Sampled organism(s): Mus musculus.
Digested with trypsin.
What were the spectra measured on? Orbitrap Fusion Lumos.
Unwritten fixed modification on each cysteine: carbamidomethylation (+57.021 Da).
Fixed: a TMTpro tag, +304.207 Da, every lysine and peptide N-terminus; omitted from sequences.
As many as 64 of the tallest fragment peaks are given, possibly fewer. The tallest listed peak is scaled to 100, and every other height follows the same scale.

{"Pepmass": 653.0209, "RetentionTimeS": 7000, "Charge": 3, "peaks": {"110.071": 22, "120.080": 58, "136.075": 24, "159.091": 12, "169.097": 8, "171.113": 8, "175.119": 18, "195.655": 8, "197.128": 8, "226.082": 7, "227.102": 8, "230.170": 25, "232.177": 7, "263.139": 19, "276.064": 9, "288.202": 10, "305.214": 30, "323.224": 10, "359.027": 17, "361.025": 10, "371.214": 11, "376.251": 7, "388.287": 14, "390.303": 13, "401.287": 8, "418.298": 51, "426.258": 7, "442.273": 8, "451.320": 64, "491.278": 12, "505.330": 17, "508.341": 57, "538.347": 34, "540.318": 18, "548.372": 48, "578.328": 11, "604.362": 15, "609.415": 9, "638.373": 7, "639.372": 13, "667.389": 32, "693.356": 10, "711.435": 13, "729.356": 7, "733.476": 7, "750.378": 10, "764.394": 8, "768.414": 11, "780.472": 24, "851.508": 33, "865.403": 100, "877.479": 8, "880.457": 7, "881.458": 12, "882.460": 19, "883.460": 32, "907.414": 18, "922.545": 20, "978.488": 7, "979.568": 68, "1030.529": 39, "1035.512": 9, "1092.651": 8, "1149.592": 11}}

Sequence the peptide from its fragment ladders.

Neutral precursor mass: 1956.041 Da, from m/z 653.0209 at charge 3+.

y ladder from the C-terminus, baseline water + proton = 19.018:
y1 175.119: +156.101 = R
y2 288.202: +113.083 = L/I
y3 401.287: +113.085 = L/I
y4 538.347: +137.060 = H
y5 667.389: +129.042 = E
y6 780.472: +113.083 = L/I
y7 851.508: +71.036 = A
y8 922.545: +71.037 = A
y9 979.568: +57.023 = G
y10 1092.651: +113.083 = L/I
Remainder from the last y ion to MH+: 864.40 = residues left unassigned

The b ladder begins at 1.007 (a proton) and is read from the N-terminus:
b1 418.298: +417.291 = L/I with the terminal +304.21
b2 578.328: +160.030 = C(+57.02)
b3 693.356: +115.028 = D
b4 750.378: +57.022 = G
b5 865.403: +115.025 = D
b6 978.488: +113.085 = L/I
b7 1035.512: +57.024 = G

Assigned peptide ICDGDLGAALEHLLR, theoretical mass 1956.042 Da. These steps cannot tell L from I.

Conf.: secure, 99%
What each peak is: [(110.071, "imm(H)"), (175.119, "y1"), (288.202, "y2"), (305.214, "tag ion"), (390.303, "a1"), (401.287, "y3"), (418.298, "b1"), (426.258, "y7^2+"), (538.347, "y4"), (578.328, "b2"), (667.389, "y5"), (693.356, "b3"), (750.378, "b4"), (780.472, "y6"), (851.508, "y7"), (865.403, "b5"), (922.545, "y8"), (978.488, "b6"), (979.568, "y9"), (1035.512, "b7"), (1092.651, "y10")]